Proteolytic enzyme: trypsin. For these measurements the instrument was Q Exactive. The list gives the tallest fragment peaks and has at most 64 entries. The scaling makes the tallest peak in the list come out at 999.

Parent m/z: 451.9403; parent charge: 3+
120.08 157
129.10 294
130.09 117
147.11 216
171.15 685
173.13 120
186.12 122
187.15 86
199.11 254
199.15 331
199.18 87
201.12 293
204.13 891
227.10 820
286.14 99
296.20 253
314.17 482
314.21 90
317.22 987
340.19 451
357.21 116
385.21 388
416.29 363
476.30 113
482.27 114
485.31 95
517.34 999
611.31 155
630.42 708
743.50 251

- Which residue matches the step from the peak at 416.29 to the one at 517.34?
  Peak-to-peak difference 101.05; matches threonine (T), residue mass 101.05.

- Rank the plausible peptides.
  VVDAPEILTVLGK
Confidence: 0.99

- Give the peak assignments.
  517.34  y5+
317.22  y3+
204.13  y2+
227.10  internal PE
630.42  y6+
171.15  a2+
314.17  b3+
340.19  internal PEI
385.21  b4+
416.29  y4+
199.15  b2+
129.10  y1-H2O+
201.12  internal TV
199.11  internal PE-CO
296.20  internal LTV-H2O
743.50  y7+
147.11  y1+
611.31  b6+
186.12  y2-H2O+
173.13  internal TV-CO
130.09  y1-NH3+
357.21  a4+
482.27  b5+
476.30  y9-H2O++
286.14  internal VDA
485.31  y9++
314.21  internal LTV

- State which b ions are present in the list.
  b2, b3, b4, b5 and b6.

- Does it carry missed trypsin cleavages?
  None were missed.